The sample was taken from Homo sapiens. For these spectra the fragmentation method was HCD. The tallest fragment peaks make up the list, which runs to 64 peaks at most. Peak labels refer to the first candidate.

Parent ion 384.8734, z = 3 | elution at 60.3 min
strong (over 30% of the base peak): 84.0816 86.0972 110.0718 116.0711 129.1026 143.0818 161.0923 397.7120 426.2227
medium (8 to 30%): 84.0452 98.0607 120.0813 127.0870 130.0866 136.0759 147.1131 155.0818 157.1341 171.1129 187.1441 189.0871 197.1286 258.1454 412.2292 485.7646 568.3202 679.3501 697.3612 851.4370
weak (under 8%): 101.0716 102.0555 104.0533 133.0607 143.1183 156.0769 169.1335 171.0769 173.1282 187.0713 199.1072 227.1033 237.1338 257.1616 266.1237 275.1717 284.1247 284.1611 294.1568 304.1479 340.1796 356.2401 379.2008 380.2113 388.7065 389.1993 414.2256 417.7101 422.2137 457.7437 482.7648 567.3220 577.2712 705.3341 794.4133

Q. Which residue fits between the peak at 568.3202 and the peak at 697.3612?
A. Observed difference: 129.0410. Matching residue: glutamate (E). Residue mass: 129.0426.

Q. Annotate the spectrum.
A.
| m/z | ion |
|---|---|
| 147.1131 | y1 |
| 275.1717 | y2 |
| 412.2292 | y3 |
| 568.3202 | y5 |
| 697.3612 | y6 |
| 794.4133 | y7 |
| 397.7120 | y7++ |
| 851.4370 | y8 |
| 426.2227 | y8++ |
| 482.7648 | y9++ |
| 189.0871 | b2 |
| 129.1026 | y1-H2O |
| 130.0866 | y1-NH3 |
| 257.1616 | y2-H2O |
| 258.1454 | y2-NH3 |
| 679.3501 | y6-H2O |
| 340.1796 | y6-H2O++ |
| 388.7065 | y7-H2O++ |
| 389.1993 | y7-NH3++ |
| 417.7101 | y8-NH3++ |
| 171.0769 | b2-H2O |
| 284.1611 | b3-H2O |
| 161.0923 | a2 |
| 379.2008 | p-NH3+++ |
| 127.0870 | internal GP-CO |
| 143.1183 | internal IG-CO |
| 155.0818 | internal GP |
| 171.1129 | internal IG |
| 187.0713 | internal EG |
| 199.1072 | internal PE-CO |
| 227.1033 | internal PE |
| 237.1338 | internal VH |
| 266.1237 | internal HQ |
| 284.1247 | internal GPE |
| 294.1568 | internal GVH |
| 422.2137 | internal GVHQ |
| 84.0452 | Imm-E-H2O |
| 84.0816 | Imm-K-NH3 |
| 86.0972 | Imm-L/I |
| 101.0716 | Imm-Q |
| 102.0555 | Imm-E |
| 110.0718 | Imm-H |

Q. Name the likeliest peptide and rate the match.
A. STIGPEGVHQK
Confidence: 99%
Next best: none close